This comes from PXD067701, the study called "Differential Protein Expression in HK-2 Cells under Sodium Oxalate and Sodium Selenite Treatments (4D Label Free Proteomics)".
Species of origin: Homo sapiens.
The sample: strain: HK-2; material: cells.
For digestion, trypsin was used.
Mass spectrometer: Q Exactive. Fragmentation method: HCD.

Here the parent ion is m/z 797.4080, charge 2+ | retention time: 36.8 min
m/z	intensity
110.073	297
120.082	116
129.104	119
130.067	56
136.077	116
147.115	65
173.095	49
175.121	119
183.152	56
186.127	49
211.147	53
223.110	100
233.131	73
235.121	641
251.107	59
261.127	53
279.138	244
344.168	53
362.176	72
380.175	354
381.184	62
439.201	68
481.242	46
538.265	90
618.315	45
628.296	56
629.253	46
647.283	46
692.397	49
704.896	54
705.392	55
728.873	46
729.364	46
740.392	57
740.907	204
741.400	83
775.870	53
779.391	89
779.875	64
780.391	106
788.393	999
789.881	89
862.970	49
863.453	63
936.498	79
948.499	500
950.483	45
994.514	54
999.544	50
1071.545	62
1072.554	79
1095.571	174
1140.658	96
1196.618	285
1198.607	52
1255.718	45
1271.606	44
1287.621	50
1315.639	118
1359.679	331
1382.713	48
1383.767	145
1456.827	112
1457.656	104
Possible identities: {"HPYTFPGGSGTVFAR": 0.90}
Chemical formula: C74H104N20O20
Precursor error: +17.5 ppm
Matched intensity: 54%
Peak identities:
mz,ion
110.07,immonium H
120.08,immonium F
136.08,immonium Y
175.12,y1
233.13,int(PY-28)
235.12,b2
261.13,int(PY)
362.18,int(PYT)
380.18,b3-18
628.30,b5-18
728.87,y14(2+)
788.39,prec-18(2+)
948.50,y10
1095.57,y11
1196.62,y12
1359.68,y13